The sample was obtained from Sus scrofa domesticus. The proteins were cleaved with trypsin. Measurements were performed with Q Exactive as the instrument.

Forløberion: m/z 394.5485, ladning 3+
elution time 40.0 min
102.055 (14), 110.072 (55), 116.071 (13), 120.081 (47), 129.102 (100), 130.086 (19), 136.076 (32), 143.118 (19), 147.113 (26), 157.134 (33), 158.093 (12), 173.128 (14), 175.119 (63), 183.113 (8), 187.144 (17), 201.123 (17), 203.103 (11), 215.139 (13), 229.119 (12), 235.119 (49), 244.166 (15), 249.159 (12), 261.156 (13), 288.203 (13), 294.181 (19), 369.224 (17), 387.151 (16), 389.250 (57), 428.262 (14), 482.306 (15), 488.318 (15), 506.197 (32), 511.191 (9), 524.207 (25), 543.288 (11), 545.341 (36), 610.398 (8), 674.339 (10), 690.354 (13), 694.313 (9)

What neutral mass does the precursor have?
Neutral mass: 1180.624 Da; formula: (m/z − 1.00728) × 3.

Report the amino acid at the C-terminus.
R = arginine.

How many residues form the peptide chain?
Number of residues: 11.

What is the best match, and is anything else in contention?
HPSSDLGVTLR
Probability correct: 99%

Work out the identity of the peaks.
immonium H = 110.072 | y1-NH3 = 158.093 | y1 = 175.119 | b2 = 235.119 | y2 = 288.203 | int. PSSD = 387.151 | y3 = 389.250 | y4 = 488.318 | b5-H2O = 506.197 | b5 = 524.207 | y5 = 545.341 | b7 = 694.313

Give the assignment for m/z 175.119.
m/z 175.119 is y1: the last residue (R), charge 1+.

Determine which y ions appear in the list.
y1, y2, y3, y4 and y5.